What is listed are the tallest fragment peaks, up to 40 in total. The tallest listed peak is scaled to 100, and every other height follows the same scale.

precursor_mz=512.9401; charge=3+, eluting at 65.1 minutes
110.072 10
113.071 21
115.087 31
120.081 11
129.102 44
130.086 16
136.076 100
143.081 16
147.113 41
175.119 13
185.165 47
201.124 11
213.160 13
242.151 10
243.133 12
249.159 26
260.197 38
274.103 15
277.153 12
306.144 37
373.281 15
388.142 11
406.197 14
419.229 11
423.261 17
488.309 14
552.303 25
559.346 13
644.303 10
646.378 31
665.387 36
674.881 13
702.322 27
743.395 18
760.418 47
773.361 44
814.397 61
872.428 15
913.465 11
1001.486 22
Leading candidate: GMLREDAVLEYLK (99%)
Molecular formula: C68H113N17O21S | Calculated mass: 1535.8018 Da | Mass error: -2.1 ppm | Backbone bonds with an ion: 8 of 12 | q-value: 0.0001 | Source protein: Moesin (Msn, P26041) | Location: 181-193 | Taxon: Mus musculus | Measured neutral mass: 1535.798 Da | Order not shown by the fragments: G1-M2, L3-D6
Ion assignments:
147.113  y1
260.197  y2
423.261  y3
552.303  y4
665.387  y5
674.881  y11 2+
702.322  b6
773.361  b7
872.428  b8
129.102  y1-H2O
130.086  y1-NH3
406.197  internal LEY
136.076  Imm-Y
Looks chimeric with: AAYLQNLNSADLLK [z=3] - b2 143.081, b3 306.144, y3 373.281, b4 419.229, y4 488.309, y5 559.346, y6 646.378, y7 760.418

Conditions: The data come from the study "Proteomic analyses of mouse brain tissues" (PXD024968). Source organism: Mus musculus. The proteins had been digested by trypsin. Acquisition: HCD on Q Exactive HF.